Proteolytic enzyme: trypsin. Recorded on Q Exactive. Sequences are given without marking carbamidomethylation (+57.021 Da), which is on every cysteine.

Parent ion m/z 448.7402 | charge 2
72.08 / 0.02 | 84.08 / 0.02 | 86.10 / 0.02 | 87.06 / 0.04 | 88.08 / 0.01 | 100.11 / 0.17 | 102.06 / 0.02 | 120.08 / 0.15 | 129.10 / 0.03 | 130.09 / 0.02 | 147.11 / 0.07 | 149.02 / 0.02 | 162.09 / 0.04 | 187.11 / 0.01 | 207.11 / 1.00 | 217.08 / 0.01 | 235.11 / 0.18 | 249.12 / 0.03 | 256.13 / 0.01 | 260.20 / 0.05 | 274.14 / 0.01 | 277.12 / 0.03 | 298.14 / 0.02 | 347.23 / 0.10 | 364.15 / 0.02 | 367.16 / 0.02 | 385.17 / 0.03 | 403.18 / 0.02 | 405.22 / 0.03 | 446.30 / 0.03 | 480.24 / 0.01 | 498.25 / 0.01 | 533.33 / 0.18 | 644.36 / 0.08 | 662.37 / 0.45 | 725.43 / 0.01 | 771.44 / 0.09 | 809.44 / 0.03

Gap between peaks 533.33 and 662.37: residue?
Taking the difference yields 129.04, in agreement with glutamate (E), residue mass 129.04.

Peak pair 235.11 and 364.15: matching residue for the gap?
For a gap of 129.04, the match is glutamate (E), with residue mass 129.04.

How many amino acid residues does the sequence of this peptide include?
Peptide length = 8 residues.

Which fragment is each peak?
ion	m/z
a2	207.11
y6	662.37
b2	235.11
y5	533.33
immonium F	120.08
y3	347.23
y6-H2O	644.36
y1	147.11
y2	260.20
y1-H2O	129.10
y4	446.30
int FE-CO	249.12
y7	809.44
y7++	405.22
int FE	277.12
immonium V	72.08
y1-NH3	130.09
immonium E	102.06
b3	364.15
int ESVS	403.18
immonium L/I	86.10
immonium K-NH3	84.08
int SVS	274.14
int SVS-H2O	256.13
int ES	217.08
int SV	187.11

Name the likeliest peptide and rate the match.
SFESVSLK - 99%

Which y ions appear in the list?
y1, y2, y3, y4, y5, y6 and y7.

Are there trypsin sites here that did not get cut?
Count: 0.

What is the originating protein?
Putative vitellogenin-2 (A0A4D5RGL4, Ixodes scapularis), residues 704 to 711; number of other genes with the same peptide: 2.